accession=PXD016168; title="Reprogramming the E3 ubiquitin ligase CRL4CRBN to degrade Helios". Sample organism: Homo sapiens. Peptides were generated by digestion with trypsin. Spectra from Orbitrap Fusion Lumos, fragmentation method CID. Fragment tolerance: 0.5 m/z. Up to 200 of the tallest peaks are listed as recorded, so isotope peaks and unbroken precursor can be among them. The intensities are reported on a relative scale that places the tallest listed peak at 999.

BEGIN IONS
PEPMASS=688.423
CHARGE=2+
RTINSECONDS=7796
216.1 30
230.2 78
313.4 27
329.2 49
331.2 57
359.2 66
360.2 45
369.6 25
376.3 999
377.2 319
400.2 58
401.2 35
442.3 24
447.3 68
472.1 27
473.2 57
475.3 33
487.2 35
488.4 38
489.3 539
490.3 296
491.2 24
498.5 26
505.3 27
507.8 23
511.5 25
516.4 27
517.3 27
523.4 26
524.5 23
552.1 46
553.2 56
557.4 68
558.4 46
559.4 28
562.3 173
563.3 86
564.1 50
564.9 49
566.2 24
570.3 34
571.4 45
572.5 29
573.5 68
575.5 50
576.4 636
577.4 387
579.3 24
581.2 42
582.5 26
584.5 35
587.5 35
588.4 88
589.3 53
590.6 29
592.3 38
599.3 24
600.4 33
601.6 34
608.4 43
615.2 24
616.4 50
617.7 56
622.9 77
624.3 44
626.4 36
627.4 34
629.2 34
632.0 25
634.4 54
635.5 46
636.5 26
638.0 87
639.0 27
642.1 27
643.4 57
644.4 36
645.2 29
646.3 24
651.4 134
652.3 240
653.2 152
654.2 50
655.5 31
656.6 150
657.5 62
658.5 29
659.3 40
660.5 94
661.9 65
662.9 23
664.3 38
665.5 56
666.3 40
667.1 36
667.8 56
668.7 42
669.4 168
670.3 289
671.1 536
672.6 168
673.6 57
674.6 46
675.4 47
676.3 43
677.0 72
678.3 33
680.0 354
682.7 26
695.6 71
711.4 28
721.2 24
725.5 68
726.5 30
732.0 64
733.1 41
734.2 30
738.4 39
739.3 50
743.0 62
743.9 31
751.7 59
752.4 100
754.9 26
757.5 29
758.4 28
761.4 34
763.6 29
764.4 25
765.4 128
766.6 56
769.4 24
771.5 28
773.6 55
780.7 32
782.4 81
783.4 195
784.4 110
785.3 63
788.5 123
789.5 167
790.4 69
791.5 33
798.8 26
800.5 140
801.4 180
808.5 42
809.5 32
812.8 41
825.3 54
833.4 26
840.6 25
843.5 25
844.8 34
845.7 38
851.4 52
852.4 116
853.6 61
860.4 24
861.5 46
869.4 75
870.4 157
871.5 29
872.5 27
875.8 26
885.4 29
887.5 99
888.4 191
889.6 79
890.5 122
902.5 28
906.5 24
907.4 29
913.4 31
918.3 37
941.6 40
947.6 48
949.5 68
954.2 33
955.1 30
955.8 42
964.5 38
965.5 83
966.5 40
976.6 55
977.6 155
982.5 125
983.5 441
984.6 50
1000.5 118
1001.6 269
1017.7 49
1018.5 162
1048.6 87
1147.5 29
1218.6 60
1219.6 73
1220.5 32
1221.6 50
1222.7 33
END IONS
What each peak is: 376.3 y(1) +K[TMT6plex] | 489.3 y(2) +L | 576.4 y(3) +S | 788.5 y(5) +VL | 976.6 y(7) +ST | 638.0 y(10)(2+) +NLA | 216.1 b(2) +TN | 329.2 b(3) +L | 400.2 b(4) +A | 487.2 b(5) +S | 588.4 b(6) +T | 800.5 b(8) +VL | 887.5 b(9) +S | 1000.5 b(10) +L | 669.4 b(7)-18 | 670.3 b(7)-17 | 782.4 b(8)-18 | 783.4 b(8)-17 | 870.4 b(9)-17 | 982.5 b(10)-18 | 983.5 b(10)-17 | 377.2 y(1) M+1 | 784.4 b(8)-17 M+1 | 984.6 b(10)-17 M+1
ID: TNLASTVLSLK[TMT6plex] (almost certain)
PTMs: a TMT 6/10/11-plex tag on K11
Formula: C58[13C]4H111N14[15N]O19
Monoisotopic mass: 1374.8285 Da
Share of listed intensity explained: 32%
From protein: ATP-dependent RNA helicase DHX8 (DHX8, Q14562)
Organism: Homo sapiens
Measured neutral mass: 1374.831 Da